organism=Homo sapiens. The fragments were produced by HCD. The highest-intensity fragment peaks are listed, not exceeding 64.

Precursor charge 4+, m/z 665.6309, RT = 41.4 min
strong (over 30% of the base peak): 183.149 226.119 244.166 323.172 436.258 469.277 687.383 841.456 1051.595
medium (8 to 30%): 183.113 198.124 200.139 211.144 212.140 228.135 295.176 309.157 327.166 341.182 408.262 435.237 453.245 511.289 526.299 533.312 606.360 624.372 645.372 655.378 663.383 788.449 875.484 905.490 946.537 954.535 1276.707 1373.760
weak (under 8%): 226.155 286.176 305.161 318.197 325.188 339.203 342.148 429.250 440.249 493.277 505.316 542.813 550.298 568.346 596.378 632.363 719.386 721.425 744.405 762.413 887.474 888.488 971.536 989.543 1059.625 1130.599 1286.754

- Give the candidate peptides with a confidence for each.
  QVPQPIPQTLALPPQPLWSVPQPK (99%)

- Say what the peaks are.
  183.15 -> int(PI-CO); 198.12 -> int(PQ-CO); 200.14 -> a2; 211.14 -> int(PI); 226.12 -> int(PQ); 226.16 -> y2-H2O; 228.14 -> b2; 244.17 -> y2; 286.18 -> int(TLA); 309.16 -> int(PQT-H2O); 323.17 -> int(PQP); 325.19 -> b3; 327.17 -> int(PQT); 339.20 -> int(QPI); 435.24 -> b4-H2O; 436.26 -> int(PQPI); 440.25 -> int(IPQT); 453.25 -> b4; 469.28 -> y4; 511.29 -> int(PQTLA); 526.30 -> y9++; 533.31 -> int(PQPIP); 550.30 -> b5; 568.35 -> y5; 624.37 -> int(PQTLAL); 645.37 -> b6-H2O; 655.38 -> y6; 663.38 -> b6; 687.38 -> y12++; 719.39 -> int(PPQPLW); 841.46 -> y7; 888.49 -> b8; 954.54 -> y8; 971.54 -> b9-H2O; 989.54 -> b9; 1051.60 -> y9; 1276.71 -> y11; 1286.75 -> b12; 1373.76 -> y12

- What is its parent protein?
  Beta-casein (CSN2, P05814), residues 152 to 175.

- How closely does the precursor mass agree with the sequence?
  Calculated m/z 665.6297 implies an error of +1.8 ppm.

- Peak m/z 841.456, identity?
  m/z 841.456, ion y7, the last 7 residues (WSVPQPK), charge 1+.